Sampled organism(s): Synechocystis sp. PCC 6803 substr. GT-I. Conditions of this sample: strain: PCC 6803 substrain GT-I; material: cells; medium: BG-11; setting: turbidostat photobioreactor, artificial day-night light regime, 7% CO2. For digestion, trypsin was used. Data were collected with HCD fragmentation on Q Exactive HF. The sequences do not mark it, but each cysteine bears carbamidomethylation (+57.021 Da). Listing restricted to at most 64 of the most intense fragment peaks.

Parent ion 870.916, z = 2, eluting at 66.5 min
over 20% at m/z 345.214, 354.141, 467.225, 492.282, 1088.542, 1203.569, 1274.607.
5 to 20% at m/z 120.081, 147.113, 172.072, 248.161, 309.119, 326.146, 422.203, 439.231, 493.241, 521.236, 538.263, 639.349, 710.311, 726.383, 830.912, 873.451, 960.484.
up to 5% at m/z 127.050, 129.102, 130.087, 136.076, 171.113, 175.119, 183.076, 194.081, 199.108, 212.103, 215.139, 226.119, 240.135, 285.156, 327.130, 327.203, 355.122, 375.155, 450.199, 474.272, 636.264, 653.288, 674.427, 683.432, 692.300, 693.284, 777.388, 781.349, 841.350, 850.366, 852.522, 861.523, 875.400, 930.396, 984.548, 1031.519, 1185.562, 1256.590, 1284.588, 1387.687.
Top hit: (pyro)-QAGNLADGASFSFFPTK 99%
Share of listed intensity explained: 84%
Neutral mass: 1739.817 Da
Annotated peaks: y1 at 147.113, y2 at 248.161, y3 at 345.214, y4 at 492.282, y5 at 639.349, y6 at 726.383, y7 at 873.451, y8 at 960.484, y9 at 1031.519, y10 at 1088.542, y11 at 1203.569, y12 at 1274.607, y13 at 1387.687, b2 at 183.076, b4 at 354.141, b5 at 467.225, b6 at 538.263, b7 at 653.288, b8 at 710.311, b9 at 781.349, y1-18 at 129.102, y1-17 at 130.087, y3-18 at 327.203, y4-18 at 474.272, y11-18 at 1185.562, y12-18 at 1256.590, b5-17 at 450.199, b6-17 at 521.236, b7-17 at 636.264, b8-18 at 692.300, b8-17 at 693.284, b10-18 at 850.366, a3 at 212.103, a4 at 326.146, a5 at 439.231, PT-28 internal at 171.113, GN internal at 172.072, PT internal at 199.108, GNL internal at 285.156, immonium F at 120.081